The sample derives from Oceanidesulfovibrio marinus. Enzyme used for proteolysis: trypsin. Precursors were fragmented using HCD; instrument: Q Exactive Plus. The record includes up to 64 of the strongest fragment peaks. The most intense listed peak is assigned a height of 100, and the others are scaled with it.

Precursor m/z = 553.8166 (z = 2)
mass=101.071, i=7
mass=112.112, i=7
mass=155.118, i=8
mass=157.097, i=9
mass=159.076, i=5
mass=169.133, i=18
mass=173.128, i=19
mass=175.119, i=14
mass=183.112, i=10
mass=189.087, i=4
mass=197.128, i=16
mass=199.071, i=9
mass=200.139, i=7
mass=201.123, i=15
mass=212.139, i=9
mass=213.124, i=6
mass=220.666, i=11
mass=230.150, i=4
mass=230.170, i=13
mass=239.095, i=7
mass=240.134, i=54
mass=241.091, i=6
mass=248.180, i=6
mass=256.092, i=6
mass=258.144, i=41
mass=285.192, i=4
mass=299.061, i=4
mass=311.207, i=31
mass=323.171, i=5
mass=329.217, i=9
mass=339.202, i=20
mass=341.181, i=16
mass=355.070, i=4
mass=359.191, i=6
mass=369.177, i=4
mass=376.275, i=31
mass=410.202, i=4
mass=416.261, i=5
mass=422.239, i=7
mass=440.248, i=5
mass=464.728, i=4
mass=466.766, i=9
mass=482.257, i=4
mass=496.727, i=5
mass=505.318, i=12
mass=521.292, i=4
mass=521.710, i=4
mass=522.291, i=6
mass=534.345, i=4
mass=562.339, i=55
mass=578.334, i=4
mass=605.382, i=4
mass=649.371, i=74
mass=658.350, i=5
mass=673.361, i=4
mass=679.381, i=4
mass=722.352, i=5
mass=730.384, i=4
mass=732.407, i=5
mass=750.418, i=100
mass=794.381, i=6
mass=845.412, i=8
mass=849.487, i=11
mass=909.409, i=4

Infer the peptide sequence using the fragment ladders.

Charge 2+ and m/z 553.8166 put the neutral mass of the precursor at 1105.619 Da.

The y series is read from the C-terminus and starts from water plus a proton (19.018):
y1 376.275: +357.257 = K(+229.16)
y2 505.318: +129.043 = E
y3 562.339: +57.021 = G
y4 649.371: +87.032 = S
y5 750.418: +101.047 = T
y6 849.487: +99.069 = V
Taking the last y ion from MH+ leaves 257.14 = a gap consistent with R + T

From the N-terminus, the b series, with one proton (1.007) as its origin:
b? 157.097: +156.090 = a gap consistent with R, or G + V
b? 258.144: +101.047 = T

Sequence with mass gaps: <gap 156.090>TVTSGEK[TMT6plex].

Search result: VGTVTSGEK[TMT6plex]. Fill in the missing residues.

156.090: VG, 156.090 by calculation
The peptide's calculated mass is 1105.618 Da.

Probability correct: 0.99
Annotation:
- y5, 750.418
- y4, 649.371
- y3, 562.339
- b3-18, 240.134
- b3, 258.144
- y1, 376.275
- b4-18, 339.202
- internal-TV-28, 173.128
- internal-TV, 201.123
- cleaved tag, 230.170
- y2, 505.318
- y6, 849.487
- internal-TV-18, 183.112
- b2, 157.097
- y7-18(2+), 466.766
- internal-GTVT, 359.191
- b5-18, 440.248
- internal-GT, 159.076
- y5-18, 732.407
- a3, 230.150
- internal-TS, 189.087